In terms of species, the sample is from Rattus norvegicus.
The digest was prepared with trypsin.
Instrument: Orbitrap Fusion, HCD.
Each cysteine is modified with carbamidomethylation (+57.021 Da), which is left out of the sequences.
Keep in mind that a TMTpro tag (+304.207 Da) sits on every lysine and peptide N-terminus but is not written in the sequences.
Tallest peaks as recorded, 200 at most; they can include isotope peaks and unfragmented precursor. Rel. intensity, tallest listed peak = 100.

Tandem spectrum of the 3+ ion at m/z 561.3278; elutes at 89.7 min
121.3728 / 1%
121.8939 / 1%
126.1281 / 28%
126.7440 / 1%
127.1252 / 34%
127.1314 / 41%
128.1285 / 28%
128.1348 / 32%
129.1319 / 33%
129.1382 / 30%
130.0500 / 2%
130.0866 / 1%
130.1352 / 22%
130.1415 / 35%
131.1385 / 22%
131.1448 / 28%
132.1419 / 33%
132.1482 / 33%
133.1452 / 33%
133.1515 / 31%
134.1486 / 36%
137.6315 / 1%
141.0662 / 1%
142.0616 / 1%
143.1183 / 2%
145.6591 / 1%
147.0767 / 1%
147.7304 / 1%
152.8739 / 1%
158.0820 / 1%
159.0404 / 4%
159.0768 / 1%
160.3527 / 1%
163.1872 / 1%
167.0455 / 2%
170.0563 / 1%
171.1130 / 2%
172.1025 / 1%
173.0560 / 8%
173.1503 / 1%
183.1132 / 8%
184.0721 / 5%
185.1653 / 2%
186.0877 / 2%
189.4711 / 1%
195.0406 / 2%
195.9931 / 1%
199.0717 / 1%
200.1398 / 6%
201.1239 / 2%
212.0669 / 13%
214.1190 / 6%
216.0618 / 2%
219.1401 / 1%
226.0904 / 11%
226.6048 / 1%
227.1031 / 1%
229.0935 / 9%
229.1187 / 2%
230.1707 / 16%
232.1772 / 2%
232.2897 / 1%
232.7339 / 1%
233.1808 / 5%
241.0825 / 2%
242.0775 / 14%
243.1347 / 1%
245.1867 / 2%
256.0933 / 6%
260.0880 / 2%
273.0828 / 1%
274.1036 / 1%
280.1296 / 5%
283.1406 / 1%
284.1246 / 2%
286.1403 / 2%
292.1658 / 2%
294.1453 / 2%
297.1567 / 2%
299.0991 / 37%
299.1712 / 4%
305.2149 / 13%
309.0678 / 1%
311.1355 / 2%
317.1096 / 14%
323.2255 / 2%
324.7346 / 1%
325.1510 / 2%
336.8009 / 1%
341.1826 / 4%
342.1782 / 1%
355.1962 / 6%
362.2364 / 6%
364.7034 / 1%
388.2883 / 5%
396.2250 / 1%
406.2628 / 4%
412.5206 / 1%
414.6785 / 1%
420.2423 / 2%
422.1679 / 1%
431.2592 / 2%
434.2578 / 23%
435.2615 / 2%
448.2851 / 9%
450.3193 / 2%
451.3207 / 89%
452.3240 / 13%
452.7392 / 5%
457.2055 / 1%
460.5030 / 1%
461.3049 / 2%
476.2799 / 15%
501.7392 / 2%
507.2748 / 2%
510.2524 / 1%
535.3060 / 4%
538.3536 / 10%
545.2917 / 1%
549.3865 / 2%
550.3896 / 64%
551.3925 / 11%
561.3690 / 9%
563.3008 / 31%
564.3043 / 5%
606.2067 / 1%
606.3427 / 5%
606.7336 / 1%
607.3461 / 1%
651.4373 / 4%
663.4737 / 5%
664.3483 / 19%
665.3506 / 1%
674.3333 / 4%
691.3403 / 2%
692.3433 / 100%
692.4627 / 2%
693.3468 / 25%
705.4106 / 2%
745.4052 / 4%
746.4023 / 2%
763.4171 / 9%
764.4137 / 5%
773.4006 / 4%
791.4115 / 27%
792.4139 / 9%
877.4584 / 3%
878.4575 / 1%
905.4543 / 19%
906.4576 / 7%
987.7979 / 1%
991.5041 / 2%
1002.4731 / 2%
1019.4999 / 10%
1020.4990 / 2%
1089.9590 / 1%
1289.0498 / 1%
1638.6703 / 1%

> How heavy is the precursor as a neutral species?
From (m/z − 1.00728) × 3 we get 1680.962 Da.

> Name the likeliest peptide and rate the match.
EEEVNNLVK - 0.99

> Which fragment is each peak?
451.3207 -> y1, 550.3896 -> y2, 663.4737 -> y3, 434.2578 -> b1, 563.3008 -> b2, 692.3433 -> b3, 791.4115 -> b4, 905.4543 -> b5, 1019.4999 -> b6, 545.2917 -> b2-H2O, 674.3333 -> b3-H2O, 773.4006 -> b4-H2O, 1002.4731 -> b6-NH3, 406.2628 -> a1, 535.3060 -> a2, 664.3483 -> a3, 763.4171 -> a4, 877.4584 -> a5, 991.5041 -> a6, 201.1239 -> internal EV-CO, 214.1190 -> internal VN, 229.0935 -> internal NN, 229.1187 -> internal EV, 342.1782 -> internal NNL, 457.2055 -> internal EVNN, 305.2149 -> cleaved tag, 126.1281 -> reporter ion, 127.1252 -> reporter ion, 127.1314 -> reporter ion, 128.1285 -> reporter ion, 128.1348 -> reporter ion, 129.1319 -> reporter ion, 129.1382 -> reporter ion, 130.1352 -> reporter ion, 130.1415 -> reporter ion, 131.1385 -> reporter ion, 131.1448 -> reporter ion, 132.1419 -> reporter ion, 132.1482 -> reporter ion, 133.1452 -> reporter ion, 133.1515 -> reporter ion, 134.1486 -> reporter ion, 435.2615 -> b1 M+1, 452.3240 -> y1 M+1, 551.3925 -> y2 M+1, 564.3043 -> b2 M+1, 665.3506 -> a3 M+1, 693.3468 -> b3 M+1, 764.4137 -> a4 M+1, 792.4139 -> b4 M+1, 878.4575 -> a5 M+1, 906.4576 -> b5 M+1, 1020.4990 -> b6 M+1

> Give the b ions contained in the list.
b1, b2, b3, b4, b5 and b6.